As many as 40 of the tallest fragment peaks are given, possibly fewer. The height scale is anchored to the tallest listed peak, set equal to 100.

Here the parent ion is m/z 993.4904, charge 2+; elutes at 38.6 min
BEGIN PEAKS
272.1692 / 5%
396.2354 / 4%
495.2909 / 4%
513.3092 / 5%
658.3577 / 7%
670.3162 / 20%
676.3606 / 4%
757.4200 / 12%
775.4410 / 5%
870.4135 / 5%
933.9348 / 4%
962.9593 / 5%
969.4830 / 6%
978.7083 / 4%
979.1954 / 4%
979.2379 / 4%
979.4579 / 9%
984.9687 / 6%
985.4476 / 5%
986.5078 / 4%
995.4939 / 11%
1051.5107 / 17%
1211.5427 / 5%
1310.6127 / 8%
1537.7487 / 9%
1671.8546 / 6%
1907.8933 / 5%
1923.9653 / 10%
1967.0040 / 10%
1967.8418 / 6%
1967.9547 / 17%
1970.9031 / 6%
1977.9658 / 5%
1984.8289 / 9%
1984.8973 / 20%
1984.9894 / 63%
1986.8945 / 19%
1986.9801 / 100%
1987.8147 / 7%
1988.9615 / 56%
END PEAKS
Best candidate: ALGATVYVC[+57.0215]PANVPADDPR [90%]
Modified residues: carbamidomethylation on C9
Molecular formula: C86H136N24O28S
Calculated monoisotopic mass: 1984.9677 Da
Precursor mass error: -0.7 ppm
Intensity explained: 19%
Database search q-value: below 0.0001
Peaks accounted for: 272.17 [y2], 495.29 [b6-H2O], 513.31 [b6], 658.36 [b7-H2O], 670.32 [y6], 676.36 [b7], 757.42 [b8-H2O], 775.44 [b8], 984.97 [precursor-NH3^2], 1051.51 [y10], 1211.54 [y11], 1310.61 [y12]

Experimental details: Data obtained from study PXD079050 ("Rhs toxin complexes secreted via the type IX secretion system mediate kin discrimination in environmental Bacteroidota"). Organism of origin: Chryseobacterium nematophagum. Proteolysis: trypsin. Which instrument? timsTOF HT.